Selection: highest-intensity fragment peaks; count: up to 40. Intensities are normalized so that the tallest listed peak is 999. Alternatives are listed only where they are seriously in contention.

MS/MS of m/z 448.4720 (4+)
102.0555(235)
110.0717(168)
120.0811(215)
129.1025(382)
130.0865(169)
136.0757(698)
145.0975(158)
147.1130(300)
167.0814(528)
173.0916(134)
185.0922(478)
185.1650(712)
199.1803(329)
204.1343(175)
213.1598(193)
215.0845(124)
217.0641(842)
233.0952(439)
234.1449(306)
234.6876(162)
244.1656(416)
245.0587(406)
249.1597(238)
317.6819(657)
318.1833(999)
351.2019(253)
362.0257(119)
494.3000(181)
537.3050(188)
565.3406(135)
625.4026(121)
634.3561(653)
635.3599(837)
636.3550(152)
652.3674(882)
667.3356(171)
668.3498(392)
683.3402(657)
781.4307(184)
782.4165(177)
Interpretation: YLATASTMDHARHGFL 0.30 or PSVNEQNQVQPPPDNK 0.20
More than one sequence is compatible with the scan.
Ions assigned (first sequence): 318.18 (y3-18), 249.16 (a2), 110.07 (imm H), 120.08 (imm F), 136.08 (imm Y)

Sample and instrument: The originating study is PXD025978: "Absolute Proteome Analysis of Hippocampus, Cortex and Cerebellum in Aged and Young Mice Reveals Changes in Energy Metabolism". The sample analysed here came from Mus musculus. Experimental condition: strain: C57BL/10J; extract: SDS lysate, MED FASP LysC and trypsin digest. Digestion: trypsin. Fragmentation by HCD; spectra measured on Q Exactive HF.